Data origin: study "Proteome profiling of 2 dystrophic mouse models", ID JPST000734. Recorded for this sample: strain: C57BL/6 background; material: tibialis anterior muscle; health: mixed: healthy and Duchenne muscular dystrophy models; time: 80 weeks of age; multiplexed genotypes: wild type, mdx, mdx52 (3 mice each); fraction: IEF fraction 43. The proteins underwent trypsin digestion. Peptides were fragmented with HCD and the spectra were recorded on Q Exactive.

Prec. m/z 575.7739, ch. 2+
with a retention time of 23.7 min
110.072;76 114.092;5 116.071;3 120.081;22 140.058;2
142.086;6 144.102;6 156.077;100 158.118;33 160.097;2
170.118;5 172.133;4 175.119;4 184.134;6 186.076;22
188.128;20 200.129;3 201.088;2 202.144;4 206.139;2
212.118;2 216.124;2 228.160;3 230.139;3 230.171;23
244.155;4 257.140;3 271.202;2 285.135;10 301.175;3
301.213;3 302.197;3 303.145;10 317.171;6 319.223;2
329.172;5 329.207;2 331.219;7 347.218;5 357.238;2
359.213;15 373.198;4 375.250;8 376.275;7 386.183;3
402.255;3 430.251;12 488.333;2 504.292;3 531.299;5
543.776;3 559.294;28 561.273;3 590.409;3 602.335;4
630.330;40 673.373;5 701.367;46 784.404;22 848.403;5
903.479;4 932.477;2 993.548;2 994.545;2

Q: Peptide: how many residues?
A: Residues: 8.

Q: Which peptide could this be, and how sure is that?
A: (tmt)-EAEAAM(ox)FH
How sure: 0.99
Alternatives: none in contention

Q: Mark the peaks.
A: 110.072 is Imm-H, 120.081 is Imm-F, 156.077 is y1, 201.088 is internal-AE, 230.171 is intact tag, 285.135 is y2-18, 303.145 is y2, 331.219 is a1, 359.213 is b1, 386.183 is y3-64, 402.255 is a2, 430.251 is b2, 531.299 is a3, 543.776 is precursor-64^2, 559.294 is b3, 602.335 is a4, 630.330 is b4, 673.373 is a5, 701.367 is b5, 784.404 is b6-64, 848.403 is b6

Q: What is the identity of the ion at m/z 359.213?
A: The signal at m/z 359.213 corresponds to b1, namely the first residue (E), charge 1+.

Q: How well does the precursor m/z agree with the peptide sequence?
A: m/z (calc) = 575.7737; error = +0.4 ppm.

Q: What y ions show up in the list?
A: y1 and y2.

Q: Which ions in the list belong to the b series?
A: b1, b2, b3, b4, b5 and b6.